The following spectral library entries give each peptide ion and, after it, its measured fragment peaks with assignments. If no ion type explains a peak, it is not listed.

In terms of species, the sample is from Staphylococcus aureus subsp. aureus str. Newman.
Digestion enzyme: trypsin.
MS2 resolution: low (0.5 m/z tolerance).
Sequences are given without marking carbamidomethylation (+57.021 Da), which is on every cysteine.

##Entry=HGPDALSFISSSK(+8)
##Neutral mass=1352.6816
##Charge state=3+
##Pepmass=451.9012
416.3 100 [y4]
529.4 90 [y5]
404.2 88 [b8-H2O++]
382.3 77 [y7++]
591.3 76 [b6]
478.3 59 [b5]
339.7 53 [b7++]
513.4 50 [b10++]
763.5 48 [y7]
676.5 46 [y6]
338.5 45 [y6++]
469.6 42 [b9++]
660.4 35 [b7-H2O]
678.4 22 [b7]
329.2 22 [y3]
825.5 22 [b8]
296.2 15 [b6++]
155.2 12 [y1]
265.4 8 [y5++]
745.5 4 [y7-H2O]
242.2 3 [y2]
938.6 3 [b9]
//
Posterior probability: 0.99